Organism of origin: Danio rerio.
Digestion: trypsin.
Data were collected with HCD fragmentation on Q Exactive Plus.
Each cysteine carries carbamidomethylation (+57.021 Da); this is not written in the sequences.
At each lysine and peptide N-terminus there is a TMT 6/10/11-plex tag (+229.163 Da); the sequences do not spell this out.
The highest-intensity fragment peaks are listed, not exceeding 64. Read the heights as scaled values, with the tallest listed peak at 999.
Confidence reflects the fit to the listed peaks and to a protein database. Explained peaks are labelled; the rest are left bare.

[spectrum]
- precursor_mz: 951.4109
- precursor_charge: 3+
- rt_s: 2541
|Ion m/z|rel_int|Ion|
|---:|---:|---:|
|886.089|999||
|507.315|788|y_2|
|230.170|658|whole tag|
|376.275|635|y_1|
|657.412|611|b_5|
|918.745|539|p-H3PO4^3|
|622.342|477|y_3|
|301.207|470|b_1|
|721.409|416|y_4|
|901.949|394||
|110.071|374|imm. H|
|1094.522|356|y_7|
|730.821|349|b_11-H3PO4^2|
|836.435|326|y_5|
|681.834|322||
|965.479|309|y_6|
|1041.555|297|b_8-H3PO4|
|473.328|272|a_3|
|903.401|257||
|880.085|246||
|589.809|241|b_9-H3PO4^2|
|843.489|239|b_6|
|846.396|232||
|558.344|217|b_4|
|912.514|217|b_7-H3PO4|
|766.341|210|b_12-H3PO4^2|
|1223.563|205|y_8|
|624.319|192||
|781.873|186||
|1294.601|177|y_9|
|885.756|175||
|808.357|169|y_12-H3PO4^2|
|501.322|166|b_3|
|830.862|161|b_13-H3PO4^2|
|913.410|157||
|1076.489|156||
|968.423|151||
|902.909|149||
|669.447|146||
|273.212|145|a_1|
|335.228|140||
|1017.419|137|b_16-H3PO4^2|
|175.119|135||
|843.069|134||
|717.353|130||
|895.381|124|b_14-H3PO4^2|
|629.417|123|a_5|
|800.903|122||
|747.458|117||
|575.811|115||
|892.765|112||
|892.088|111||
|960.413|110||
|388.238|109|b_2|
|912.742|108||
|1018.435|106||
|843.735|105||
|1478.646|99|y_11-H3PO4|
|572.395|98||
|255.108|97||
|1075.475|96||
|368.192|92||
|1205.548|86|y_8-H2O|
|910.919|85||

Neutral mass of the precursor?
Neutral mass = 3 × (m/z − 1.00728) = 2851.211 Da.

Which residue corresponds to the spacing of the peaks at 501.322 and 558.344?
The peaks are 57.022 apart, matching glycine (G) with residue mass 57.021.

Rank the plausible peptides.
1) ASIGVWS[Phospho]EHS[Phospho]DAEEEDVDMK	0.99

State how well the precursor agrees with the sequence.
The calculated value is m/z 951.4095, and the resulting error is +1.5 ppm.

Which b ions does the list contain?
b1, b2, b3, b4, b5 and b6.